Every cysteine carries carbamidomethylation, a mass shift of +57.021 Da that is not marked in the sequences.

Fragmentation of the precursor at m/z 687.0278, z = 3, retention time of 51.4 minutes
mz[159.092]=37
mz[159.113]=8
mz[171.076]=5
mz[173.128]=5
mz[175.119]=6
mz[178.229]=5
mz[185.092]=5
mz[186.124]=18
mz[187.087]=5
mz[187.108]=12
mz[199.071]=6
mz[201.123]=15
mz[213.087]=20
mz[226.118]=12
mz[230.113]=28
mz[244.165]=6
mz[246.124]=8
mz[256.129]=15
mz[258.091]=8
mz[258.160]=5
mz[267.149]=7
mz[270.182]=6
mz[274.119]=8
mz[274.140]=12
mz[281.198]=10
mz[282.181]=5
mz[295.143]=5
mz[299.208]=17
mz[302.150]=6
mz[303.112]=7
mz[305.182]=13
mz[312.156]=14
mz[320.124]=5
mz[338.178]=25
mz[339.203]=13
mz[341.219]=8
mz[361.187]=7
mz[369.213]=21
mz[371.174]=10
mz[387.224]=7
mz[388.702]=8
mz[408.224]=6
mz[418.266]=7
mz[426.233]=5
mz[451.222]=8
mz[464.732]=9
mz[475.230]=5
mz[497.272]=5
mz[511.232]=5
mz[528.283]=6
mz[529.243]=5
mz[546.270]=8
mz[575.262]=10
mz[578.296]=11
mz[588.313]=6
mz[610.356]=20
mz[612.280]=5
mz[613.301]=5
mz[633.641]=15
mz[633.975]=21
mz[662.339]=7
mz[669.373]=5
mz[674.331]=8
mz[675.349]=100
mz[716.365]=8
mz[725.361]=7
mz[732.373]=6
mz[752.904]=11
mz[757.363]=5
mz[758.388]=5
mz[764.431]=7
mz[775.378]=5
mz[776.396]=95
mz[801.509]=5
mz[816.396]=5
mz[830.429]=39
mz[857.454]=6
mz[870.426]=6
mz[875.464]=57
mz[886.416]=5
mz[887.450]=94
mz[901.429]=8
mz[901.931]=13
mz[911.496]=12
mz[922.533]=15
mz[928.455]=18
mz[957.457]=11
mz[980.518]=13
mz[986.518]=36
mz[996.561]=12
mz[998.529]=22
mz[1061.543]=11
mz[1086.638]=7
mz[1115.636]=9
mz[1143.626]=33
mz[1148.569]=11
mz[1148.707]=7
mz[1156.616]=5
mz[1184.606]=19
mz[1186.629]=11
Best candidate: GKIPDVPGFSWVTPCISAK, confident
Elemental formula: C95H147N23O26S
Monoisotopic mass: 2058.0608 Da
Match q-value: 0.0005
From protein: Arginase-1 (ARG1, P05089)
Residues: 154-172
Taxon: Homo sapiens
Neutral mass: 2058.062 Da
Order not fixed by the main ion series: G1-K2, P4-V6, P7-G8, S17-K19
Assignments: {"305.182": "y_3+", "418.266": "y_4+", "578.296": "y_5+", "675.349": "y_6+", "338.178": "y_6++", "776.396": "y_7+", "388.702": "y_7++", "875.464": "y_8+", "1061.543": "y_9+", "1148.569": "y_10+", "725.361": "y_13++", "186.124": "b_2+", "299.208": "b_3+", "610.356": "b_6+", "764.431": "b_8+", "911.496": "b_9+", "998.529": "b_10+", "1184.606": "b_11+", "201.123": "y_2-NH3+", "758.388": "y_7-H2O+", "857.454": "y_8-H2O+", "716.365": "y_13-H2O++", "281.198": "b_3-H2O+", "282.181": "b_3-NH3+", "980.518": "b_10-H2O+", "1156.616": "a_11+", "185.092": "int PD-CO", "213.087": "int PD", "246.124": "int SW-CO", "258.091": "int PC", "274.119": "int SW", "302.150": "int PGF", "312.156": "int PDV", "371.174": "int PCI", "529.243": "int PCISA", "575.262": "int PGFSW", "613.301": "int PDVPGF", "674.331": "int PGFSWV", "159.092": "imm(W)"}

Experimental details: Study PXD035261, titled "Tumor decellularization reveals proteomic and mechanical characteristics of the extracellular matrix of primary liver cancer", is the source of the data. The sample comes from Homo sapiens. Decellularized ECM scaffolds homogenized, reduced (DTT), alkylated (CAA), deglycosylated (PNGase F), trypsin digested in SDC, C18 stage-tip desalted; nanoLC-MS/MS on ReproSil C18, 90 min gradient, Orbitrap Fusion Lumos, positive mode, DDA with HCD. Protein digestion was performed with trypsin. Acquired on Orbitrap Fusion Lumos with HCD.